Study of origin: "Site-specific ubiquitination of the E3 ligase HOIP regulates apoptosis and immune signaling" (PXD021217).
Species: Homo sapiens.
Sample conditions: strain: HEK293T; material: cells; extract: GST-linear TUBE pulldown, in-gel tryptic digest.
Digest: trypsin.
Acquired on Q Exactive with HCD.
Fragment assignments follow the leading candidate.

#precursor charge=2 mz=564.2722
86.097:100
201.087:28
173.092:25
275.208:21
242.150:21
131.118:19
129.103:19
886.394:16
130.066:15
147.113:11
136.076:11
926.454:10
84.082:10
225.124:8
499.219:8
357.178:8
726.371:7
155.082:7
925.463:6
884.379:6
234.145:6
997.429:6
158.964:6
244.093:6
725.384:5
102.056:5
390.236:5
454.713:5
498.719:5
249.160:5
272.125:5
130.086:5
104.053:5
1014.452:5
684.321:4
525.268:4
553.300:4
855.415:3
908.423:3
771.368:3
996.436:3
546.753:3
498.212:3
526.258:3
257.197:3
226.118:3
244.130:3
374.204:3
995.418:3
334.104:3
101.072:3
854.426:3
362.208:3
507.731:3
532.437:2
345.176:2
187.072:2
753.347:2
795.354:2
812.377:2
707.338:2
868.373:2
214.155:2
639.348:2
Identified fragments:
- 84.082: imm. K-NH3
- 86.097: imm. L/I
- 101.072: imm. Q
- 129.103: y1-H2O+
- 130.086: y1-NH3+
- 136.076: imm. Y
- 147.113: y1+
- 214.155: a2+
- 225.124: b2-NH3+
- 242.150: b2+
- 244.093: int QD
- 244.130: int DK
- 257.197: y2-H2O+
- 275.208: y2+
- 334.104: int DW[Dioxidation]
- 357.178: b3+
- 390.236: y3+
- 499.219: y7-NH3++
- 507.731: y7++
- 553.300: y4+
- 771.368: y5+
- 886.394: y6+
- 996.436: y7-H2O+
- 997.429: y7-NH3+
- 1014.452: y7+
Potential peptides:
- IQDW[Dioxidation]YDKK: 0.90
Calculated mass: 1126.5295 Da | Mass error: +0.3 ppm | Share of listed intensity explained: 56% | Backbone bonds with an ion: 7 of 7 | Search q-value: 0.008 | Source protein: Keratin, type I cytoskeletal 9 (KRT9, P35527) | Protein positions: 185-192 | Neutral mass: 1126.530 Da | Order not shown by the fragments: none